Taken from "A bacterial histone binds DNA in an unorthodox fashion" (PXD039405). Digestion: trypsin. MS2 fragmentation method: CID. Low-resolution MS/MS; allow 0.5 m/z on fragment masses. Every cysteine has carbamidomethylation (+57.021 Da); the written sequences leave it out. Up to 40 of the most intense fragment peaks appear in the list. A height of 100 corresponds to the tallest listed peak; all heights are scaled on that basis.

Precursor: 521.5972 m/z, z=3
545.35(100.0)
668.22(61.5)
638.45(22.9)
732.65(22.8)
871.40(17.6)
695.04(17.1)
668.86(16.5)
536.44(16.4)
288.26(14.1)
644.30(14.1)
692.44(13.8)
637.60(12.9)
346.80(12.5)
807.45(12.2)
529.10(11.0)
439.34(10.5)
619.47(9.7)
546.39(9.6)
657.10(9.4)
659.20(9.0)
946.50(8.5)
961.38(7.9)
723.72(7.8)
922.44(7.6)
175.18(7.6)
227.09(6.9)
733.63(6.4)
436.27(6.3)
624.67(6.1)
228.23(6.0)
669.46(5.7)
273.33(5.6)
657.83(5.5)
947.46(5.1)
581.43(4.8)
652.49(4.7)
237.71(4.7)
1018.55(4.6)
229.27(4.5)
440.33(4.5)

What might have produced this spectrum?
KVPANMDDFAWLR
Chance of being right: 99%

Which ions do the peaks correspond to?
y1 (175.18), b2 (228.23), y3 2+ (237.71), y4 2+ (273.33), y2 (288.26), y5 2+ (346.80), b8 2+ (436.27), b10-H2O 2+ (536.44), y4 (545.35), y4 isotope (546.39), b11 2+ (638.45), y11 2+ (668.22), y5 (692.44), b12 2+ (695.04), y6 (807.45), b8 (871.40), y7 (922.44), b9 (1018.55)

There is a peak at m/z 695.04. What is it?
The signal at m/z 695.04 is annotated b12 2+: the first 12 residues (KVPANMDDFAWL), charge 2+.

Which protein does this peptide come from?
Signal peptidase I (B9G79_14255, A0A1Z3NB23, Bdellovibrio bacteriovorus), residues 131 to 143.

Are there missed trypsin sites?
The missed-cleavage count is 1, with no cut after K1.